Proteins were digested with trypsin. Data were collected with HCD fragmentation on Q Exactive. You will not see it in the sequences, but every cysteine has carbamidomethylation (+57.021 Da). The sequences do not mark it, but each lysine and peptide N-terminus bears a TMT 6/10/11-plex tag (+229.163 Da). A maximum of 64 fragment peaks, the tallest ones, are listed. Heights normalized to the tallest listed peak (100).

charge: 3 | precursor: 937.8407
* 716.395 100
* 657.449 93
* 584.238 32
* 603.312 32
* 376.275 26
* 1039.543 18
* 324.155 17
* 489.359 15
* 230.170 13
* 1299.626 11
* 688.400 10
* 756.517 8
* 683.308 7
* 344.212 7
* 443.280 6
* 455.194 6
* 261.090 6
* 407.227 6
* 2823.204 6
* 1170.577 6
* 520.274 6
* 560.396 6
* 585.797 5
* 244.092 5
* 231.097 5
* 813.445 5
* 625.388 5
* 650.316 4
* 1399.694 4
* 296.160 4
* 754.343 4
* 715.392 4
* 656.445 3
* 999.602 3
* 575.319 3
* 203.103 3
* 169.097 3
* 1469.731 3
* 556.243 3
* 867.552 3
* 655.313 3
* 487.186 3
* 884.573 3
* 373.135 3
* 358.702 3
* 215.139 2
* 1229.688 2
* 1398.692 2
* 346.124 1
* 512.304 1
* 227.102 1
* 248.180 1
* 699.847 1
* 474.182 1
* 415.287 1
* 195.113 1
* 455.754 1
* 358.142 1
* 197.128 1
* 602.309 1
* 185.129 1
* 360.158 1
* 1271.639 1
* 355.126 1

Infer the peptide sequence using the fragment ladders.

The precursor ion (m/z 937.8407, charge 3+) has a neutral mass of 2810.500 Da.

Stepping through the y ions from the C-terminus, beginning from water plus a proton (19.018):
y1 376.275: +357.257 = K(+229.16)
y2 489.359: +113.084 = L/I
y3 560.396: +71.037 = A
y4 657.449: +97.053 = P
y5 756.517: +99.068 = V
y6 884.573: +128.056 = Q
y7 999.602: +115.029 = D
y9 1229.688: +230.086 = tentatively E + T, order unknown
MH+ exceeds the last y ion by 1581.82, corresponding to unidentified residues

b series from the N-terminal end, starting value H+ (1.007):
b1 344.212: +343.205 = N with the terminal +229.16
b2 443.280: +99.068 = V
b3 603.312: +160.032 = C(+57.02)
b4 716.395: +113.083 = L/I
b5 813.445: +97.050 = P
b7 1039.543: +226.098 = tentatively E + P, order unknown
b8 1170.577: +131.034 = M
b9 1299.626: +129.049 = E
b10 1398.692: +99.066 = V
b11 1469.731: +71.039 = A

The complement of y 1229.688 lies 113.10 from b 1469.731: L/I

What the steps support is NVCLP[226.098]MEVAL[230.086]DQVPALK; they leave the rest open. Mass does not tell L from I, so L stands for either.

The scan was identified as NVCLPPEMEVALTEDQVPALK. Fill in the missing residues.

PE weighs 226.095, for the gap of 226.098.
TE weighs 230.090, for the gap of 230.086.
Peptide mass: 2810.496 Da (calculated).

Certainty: 0.99
Peaks accounted for: 716.395 (b4), 657.449 (y4), 584.238 (internal-PPEME), 603.312 (b3), 376.275 (y1), 1039.543 (b7), 324.155 (internal-PPE), 489.359 (y2), 230.170 (tag ion), 1299.626 (b9), 688.400 (a4), 756.517 (y5), 683.308 (internal-PPEMEV), 344.212 (b1), 443.280 (b2), 455.194 (internal-PPEM), 261.090 (internal-EM), 1170.577 (b8), 560.396 (y3), 244.092 (internal-DQ), 231.097 (internal-TE), 813.445 (b5), 999.602 (y7), 575.319 (a3), 203.103 (internal-TE-28), 169.097 (internal-PA), 1469.731 (b11), 867.552 (y6-17), 487.186 (internal-PEME), 884.573 (y6), 373.135 (internal-EDQ), 215.139 (internal-LT), 1229.688 (y9), 1398.692 (b10), 346.124 (internal-TED), 227.102 (internal-PE), 474.182 (internal-TEDQ), 415.287 (a2), 195.113 (internal-PP), 358.142 (internal-PEM), 197.128 (internal-VP), 185.129 (internal-AL), 360.158 (internal-MEV), 355.126 (internal-EDQ-18)